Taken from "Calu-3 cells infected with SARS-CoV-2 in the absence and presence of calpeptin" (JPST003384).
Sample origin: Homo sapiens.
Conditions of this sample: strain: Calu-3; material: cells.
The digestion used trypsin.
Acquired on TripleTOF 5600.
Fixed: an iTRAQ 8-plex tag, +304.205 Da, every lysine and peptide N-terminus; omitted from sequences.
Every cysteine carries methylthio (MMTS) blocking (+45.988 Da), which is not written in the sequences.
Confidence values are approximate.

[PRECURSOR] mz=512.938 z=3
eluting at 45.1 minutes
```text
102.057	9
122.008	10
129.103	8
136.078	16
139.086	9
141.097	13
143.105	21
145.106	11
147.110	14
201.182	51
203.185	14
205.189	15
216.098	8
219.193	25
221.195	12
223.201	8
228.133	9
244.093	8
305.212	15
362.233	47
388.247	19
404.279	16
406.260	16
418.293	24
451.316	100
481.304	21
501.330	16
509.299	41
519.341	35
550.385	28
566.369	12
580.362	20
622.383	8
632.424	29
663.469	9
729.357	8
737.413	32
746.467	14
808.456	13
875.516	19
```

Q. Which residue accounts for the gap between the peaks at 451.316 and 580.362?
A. The interval measures 129.046 and matches glutamate (E), residue mass 129.043.

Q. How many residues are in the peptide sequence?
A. Residue count: 8.

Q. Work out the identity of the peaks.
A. 451.316 = y1 +K | 580.362 = y2 +E | 729.357 = y3 +C | 362.233 = b1 +G | 509.299 = b2 +F | 622.383 = b3 +L | 737.413 = b4 +D | 808.456 = b5 +A | 481.304 = a2 | 305.212 = intact tag

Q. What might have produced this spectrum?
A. GFLDACEK (confident)

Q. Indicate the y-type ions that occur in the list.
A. y1, y2 and y3.

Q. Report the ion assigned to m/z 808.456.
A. The signal at m/z 808.456 corresponds to b5, namely the first 5 residues (GFLDA), charge 1+.

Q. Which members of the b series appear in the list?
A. b1, b2, b3, b4 and b5.